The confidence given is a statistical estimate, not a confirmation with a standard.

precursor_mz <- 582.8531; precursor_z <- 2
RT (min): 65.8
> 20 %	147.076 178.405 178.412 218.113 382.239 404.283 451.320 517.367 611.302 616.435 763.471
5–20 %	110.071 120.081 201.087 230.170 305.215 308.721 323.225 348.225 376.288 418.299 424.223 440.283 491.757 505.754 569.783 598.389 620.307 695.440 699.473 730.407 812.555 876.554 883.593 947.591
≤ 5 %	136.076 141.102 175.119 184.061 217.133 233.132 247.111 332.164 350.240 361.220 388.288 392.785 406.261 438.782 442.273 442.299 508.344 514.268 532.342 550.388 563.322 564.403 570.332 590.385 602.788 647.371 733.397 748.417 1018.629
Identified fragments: y1 +Q at 147.08, y2 +A at 218.11, b1 +[TMTpro]-V at 404.28, b2 +L at 517.37, b3 +V at 616.44, b4 +M[Oxidation] at 763.47, b5 +L at 876.55, b6 +A at 947.59, b7 +A at 1018.63, y2-NH3 at 201.09, b4-CH4SO at 699.47, b5-CH4SO at 812.56, b6-CH4SO at 883.59, a1 at 376.29, internal VM[Oxidation] at 247.11, internal M[Oxidation]LA at 332.16, whole tag at 305.22
Proposed peptide: [TMTpro]-VLVM[Oxidation]LAAQ (prob. 99%)
Molecular formula: C46[13C]7H94N10[15N]2O14S | Explained intensity: 49% | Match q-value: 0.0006 | Source protein: FAST kinase domain-containing protein 4 (TBRG4, Q969Z0) | Protein positions: 261-268 | Taxon: Homo sapiens

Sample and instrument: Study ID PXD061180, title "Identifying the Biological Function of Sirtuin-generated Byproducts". The analysed material came from Homo sapiens. The sample: strain: HCT116; material: cell lysate; extract: soluble fraction after 48-58 °C heat gradient; multiplexed treatments: water control, O-acetyl-ADP-ribose, ADP-ribose, nicotinamide, NAD, AMP (1 mM each). Digestion was done with trypsin. Tandem mass spectra were obtained on Orbitrap Fusion Lumos by means of HCD fragmentation.